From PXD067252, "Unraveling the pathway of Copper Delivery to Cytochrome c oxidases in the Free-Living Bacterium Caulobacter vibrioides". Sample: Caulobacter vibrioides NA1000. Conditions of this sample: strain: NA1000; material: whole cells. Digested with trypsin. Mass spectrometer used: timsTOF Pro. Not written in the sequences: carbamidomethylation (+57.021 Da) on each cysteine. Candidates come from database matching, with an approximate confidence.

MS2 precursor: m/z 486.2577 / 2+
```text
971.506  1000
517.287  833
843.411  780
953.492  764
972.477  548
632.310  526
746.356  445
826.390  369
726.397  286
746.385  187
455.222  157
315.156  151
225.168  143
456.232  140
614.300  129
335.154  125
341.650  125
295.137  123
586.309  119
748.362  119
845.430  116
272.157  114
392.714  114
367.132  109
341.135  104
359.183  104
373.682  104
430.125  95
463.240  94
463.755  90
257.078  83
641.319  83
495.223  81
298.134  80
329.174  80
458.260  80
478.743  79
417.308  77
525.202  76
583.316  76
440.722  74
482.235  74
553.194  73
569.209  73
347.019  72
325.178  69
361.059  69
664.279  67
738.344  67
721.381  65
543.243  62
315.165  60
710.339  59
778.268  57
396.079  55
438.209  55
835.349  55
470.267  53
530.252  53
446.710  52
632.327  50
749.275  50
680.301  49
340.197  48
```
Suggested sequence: KPNN[+0.9840]GWVR
Conf.: 95%
Molecular formula: C43H66N14O12 | Precursor mass error: +2.5 ppm | Share of listed intensity explained: 42% | Cleavages seen: 4 of 7 | Source protein: Inner membrane-spanning protein YciB (yciB, A0A0H3CE37) | Protein's organism: Caulobacter vibrioides | Order not fixed by the main ion series: G5-R8
Peak annotations:
```text
971.506  1000 [precursor]
517.287  833 [y4]
843.411  780 [y7]
953.492  764 [?]
972.477  548 [?]
632.310  526 [y5]
746.356  445 [y6]
826.390  369 [y7-NH3]
726.397  286 [?]
746.385  187 [?]
455.222  157 [b4]
315.156  151 [?]
225.168  143 [?]
456.232  140 [?]
614.300  129 [?]
335.154  125 [?]
341.650  125 [?]
295.137  123 [?]
586.309  119 [?]
748.362  119 [?]
845.430  116 [?]
272.157  114 [?]
392.714  114 [?]
367.132  109 [?]
341.135  104 [?]
359.183  104 [?]
373.682  104 [y6++]
430.125  95 [?]
463.240  94 [?]
463.755  90 [?]
257.078  83 [?]
641.319  83 [?]
495.223  81 [b5-NH3]
298.134  80 [?]
329.174  80 [?]
458.260  80 [?]
478.743  79 [?]
417.308  77 [?]
525.202  76 [?]
583.316  76 [?]
440.722  74 [?]
482.235  74 [?]
553.194  73 [?]
569.209  73 [?]
347.019  72 [?]
325.178  69 [?]
361.059  69 [?]
664.279  67 [?]
738.344  67 [?]
721.381  65 [?]
543.243  62 [?]
315.165  60 [?]
710.339  59 [?]
778.268  57 [?]
396.079  55 [?]
438.209  55 [?]
835.349  55 [?]
470.267  53 [?]
530.252  53 [?]
446.710  52 [?]
632.327  50 [?]
749.275  50 [?]
680.301  49 [?]
340.197  48 [b3]
```